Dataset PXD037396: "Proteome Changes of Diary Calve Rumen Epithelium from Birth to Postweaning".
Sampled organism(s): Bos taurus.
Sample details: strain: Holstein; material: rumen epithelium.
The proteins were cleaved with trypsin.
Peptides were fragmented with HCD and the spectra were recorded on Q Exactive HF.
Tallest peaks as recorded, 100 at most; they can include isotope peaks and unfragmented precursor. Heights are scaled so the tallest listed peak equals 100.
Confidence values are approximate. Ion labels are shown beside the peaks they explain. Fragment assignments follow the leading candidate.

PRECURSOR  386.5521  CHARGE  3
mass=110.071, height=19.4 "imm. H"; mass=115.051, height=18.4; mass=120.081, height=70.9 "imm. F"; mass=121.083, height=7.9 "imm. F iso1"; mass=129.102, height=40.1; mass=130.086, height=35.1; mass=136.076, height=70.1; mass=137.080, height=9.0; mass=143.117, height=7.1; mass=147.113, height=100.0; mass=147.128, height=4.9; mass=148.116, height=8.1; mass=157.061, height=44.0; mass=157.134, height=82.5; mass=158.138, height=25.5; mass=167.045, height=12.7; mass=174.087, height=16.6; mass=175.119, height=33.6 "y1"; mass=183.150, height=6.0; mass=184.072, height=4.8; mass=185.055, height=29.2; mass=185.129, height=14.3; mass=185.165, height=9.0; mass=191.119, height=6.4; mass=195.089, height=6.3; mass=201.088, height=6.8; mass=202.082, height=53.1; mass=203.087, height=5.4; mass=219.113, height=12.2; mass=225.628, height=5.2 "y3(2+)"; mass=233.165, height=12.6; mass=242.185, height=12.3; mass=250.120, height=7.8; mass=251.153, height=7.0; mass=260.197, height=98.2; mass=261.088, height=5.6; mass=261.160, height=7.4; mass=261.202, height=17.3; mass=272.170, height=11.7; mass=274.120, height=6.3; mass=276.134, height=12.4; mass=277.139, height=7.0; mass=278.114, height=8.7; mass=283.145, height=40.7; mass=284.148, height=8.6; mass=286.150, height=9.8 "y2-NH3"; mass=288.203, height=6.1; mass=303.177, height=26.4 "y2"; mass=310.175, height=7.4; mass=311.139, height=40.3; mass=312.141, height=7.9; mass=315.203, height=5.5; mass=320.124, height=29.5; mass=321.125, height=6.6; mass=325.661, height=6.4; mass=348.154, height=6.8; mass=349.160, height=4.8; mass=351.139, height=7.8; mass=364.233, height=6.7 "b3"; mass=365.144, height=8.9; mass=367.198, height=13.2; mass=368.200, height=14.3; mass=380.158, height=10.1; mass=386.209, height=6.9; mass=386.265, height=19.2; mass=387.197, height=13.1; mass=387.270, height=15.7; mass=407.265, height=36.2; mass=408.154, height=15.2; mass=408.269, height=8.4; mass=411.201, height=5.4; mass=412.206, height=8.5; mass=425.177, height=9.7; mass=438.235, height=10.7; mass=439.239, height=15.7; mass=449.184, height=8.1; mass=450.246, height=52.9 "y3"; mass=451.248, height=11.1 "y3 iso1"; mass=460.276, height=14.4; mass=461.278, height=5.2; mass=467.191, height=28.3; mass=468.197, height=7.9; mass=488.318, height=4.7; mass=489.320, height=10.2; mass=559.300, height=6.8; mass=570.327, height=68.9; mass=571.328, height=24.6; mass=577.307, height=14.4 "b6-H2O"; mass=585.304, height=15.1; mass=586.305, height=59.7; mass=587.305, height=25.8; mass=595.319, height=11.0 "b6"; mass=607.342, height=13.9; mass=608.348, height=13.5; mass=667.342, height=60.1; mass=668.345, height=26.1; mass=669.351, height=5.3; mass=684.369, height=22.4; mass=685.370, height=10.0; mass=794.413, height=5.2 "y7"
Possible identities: {"ILHGSSLFQR": "99%"}
Calculated monoisotopic mass: 1156.6353 Da
Error: -0.7 ppm
Explained intensity: 14%
Protein: Polyribonucleotide nucleotidyltransferase 1, mitochondrial (PNPT1, A0AAA9T7E7)
Organism: Bos taurus
Neutral mass: 1156.634 Da
Residues whose order the peaks leave open: I1-H3, G4-S6